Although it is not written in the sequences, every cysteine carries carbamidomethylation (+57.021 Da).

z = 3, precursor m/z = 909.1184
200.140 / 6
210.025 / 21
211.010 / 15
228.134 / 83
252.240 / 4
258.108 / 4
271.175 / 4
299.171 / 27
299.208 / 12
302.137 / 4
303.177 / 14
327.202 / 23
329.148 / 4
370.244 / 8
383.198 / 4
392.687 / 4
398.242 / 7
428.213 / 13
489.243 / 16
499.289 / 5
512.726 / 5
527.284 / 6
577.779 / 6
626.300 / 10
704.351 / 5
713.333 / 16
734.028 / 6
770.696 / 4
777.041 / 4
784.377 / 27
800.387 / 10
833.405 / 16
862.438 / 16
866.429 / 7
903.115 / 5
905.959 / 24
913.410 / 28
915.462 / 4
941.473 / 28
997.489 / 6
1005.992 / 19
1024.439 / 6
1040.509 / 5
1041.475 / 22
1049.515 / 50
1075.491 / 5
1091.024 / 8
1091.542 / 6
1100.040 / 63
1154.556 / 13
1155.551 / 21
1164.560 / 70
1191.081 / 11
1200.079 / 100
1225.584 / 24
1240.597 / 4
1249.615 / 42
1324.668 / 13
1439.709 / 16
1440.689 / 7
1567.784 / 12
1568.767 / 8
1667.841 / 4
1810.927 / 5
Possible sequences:
  GAVVAETSEASGVKDVALQEASHGEQR (99%)
Formula: C112H185N35O44 | Mass error: +0.7 ppm | From protein: Uncharacterized protein (C3747_146g35, A0A2V2W7M5) | Position in protein: 470-496 | Stretches of unproven order: G1-A2, G12-V13, G24-E25, Q26-R27
Assigned peaks:
200.140 / 6 <a3>
210.025 / 21 <?>
211.010 / 15 <?>
228.134 / 83 <b3>
252.240 / 4 <?>
258.108 / 4 <internal QE>
271.175 / 4 <?>
299.171 / 27 <?>
299.208 / 12 <a4>
302.137 / 4 <internal AET>
303.177 / 14 <y2>
327.202 / 23 <b4>
329.148 / 4 <internal QEA>
370.244 / 8 <a5>
383.198 / 4 <?>
392.687 / 4 <y7^2>
398.242 / 7 <b5>
428.213 / 13 <?>
489.243 / 16 <y4>
499.289 / 5 <a6>
512.726 / 5 <y9-NH3^2>
527.284 / 6 <b6>
577.779 / 6 <y10^2>
626.300 / 10 <y5>
704.351 / 5 <?>
713.333 / 16 <y6>
734.028 / 6 <?>
770.696 / 4 <?>
777.041 / 4 <?>
784.377 / 27 <y7>
800.387 / 10 <?>
833.405 / 16 <y24^3>
862.438 / 16 <y16^2>
866.429 / 7 <y25^3>
903.115 / 5 <prec-H2O^3>
905.959 / 24 <y17^2>
913.410 / 28 <y8>
915.462 / 4 <?>
941.473 / 28 <y18^2>
997.489 / 6 <y19-NH3^2>
1005.992 / 19 <y19^2>
1024.439 / 6 <y9-NH3>
1040.509 / 5 <y20-H2O^2>
1041.475 / 22 <y9>
1049.515 / 50 <y20^2>
1075.491 / 5 <?>
1091.024 / 8 <y21-H2O^2>
1091.542 / 6 <y21-NH3^2>
1100.040 / 63 <y21^2>
1154.556 / 13 <y10>
1155.551 / 21 <y22-H2O^2>
1164.560 / 70 <y22^2>
1191.081 / 11 <y23-H2O^2>
1200.079 / 100 <y23^2>
1225.584 / 24 <y11>
1240.597 / 4 <y24-H2O^2>
1249.615 / 42 <y24^2>
1324.668 / 13 <y12>
1439.709 / 16 <y13>
1440.689 / 7 <?>
1567.784 / 12 <y14>
1568.767 / 8 <?>
1667.841 / 4 <b18-NH3>
1810.927 / 5 <y17>

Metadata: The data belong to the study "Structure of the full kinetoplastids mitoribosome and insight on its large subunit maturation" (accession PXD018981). Organisms in this study: Leishmania tarentolae and Trypanosoma cruzi cruzi. Enzyme used for proteolysis: trypsin. Measured on Q Exactive.